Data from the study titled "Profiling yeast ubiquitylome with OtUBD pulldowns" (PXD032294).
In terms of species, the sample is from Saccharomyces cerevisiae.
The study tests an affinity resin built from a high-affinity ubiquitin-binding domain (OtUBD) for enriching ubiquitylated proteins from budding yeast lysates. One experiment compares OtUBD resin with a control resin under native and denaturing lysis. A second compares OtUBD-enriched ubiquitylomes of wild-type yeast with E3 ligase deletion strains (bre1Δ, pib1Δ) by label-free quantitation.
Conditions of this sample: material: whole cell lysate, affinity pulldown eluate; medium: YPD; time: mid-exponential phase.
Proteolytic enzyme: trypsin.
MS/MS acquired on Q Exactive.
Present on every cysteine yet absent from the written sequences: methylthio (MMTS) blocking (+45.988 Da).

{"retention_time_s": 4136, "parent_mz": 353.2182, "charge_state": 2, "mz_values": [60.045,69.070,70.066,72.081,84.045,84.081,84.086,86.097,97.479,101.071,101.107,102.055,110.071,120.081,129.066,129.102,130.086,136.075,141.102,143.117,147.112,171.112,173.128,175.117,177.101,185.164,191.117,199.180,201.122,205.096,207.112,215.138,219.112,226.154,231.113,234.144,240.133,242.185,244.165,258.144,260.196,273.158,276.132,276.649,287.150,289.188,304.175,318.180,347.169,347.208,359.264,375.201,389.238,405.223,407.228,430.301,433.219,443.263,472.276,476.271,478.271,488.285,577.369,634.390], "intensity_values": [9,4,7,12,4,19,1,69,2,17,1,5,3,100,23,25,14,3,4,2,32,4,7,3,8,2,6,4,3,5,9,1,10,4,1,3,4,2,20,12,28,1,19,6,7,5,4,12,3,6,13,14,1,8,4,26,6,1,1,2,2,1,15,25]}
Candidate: AGFAVIK (prob. 0.99)
PTMs: none
Formula: C34H56N8O8
Theoretical neutral mass: 704.4221 Da
Precursor error: -0.4 ppm
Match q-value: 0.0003
Source protein: Very long-chain fatty acid transport protein (FAT1, P38225)
Residues: 569-575
Protein's organism: Saccharomyces cerevisiae
Precursor neutral mass: 704.422 Da
Fragment ions:
147.112: y1+
260.196: y2+
359.264: y3+
430.301: y4+
577.369: y5+
289.188: y5++
634.390: y6+
129.066: b2+
276.132: b3+
347.169: b4+
129.102: y1-H2O+
130.086: y1-NH3+
242.185: y2-H2O+
101.071: a2+
143.117: int AV-CO
171.112: int AV
177.101: int GF-CO
191.117: int FA-CO
205.096: int GF
219.112: int FA
318.180: int FAV
375.201: int GFAV
72.081: V immonium
84.081: K-NH3 immonium
86.097: L/I immonium
101.107: K immonium
120.081: F immonium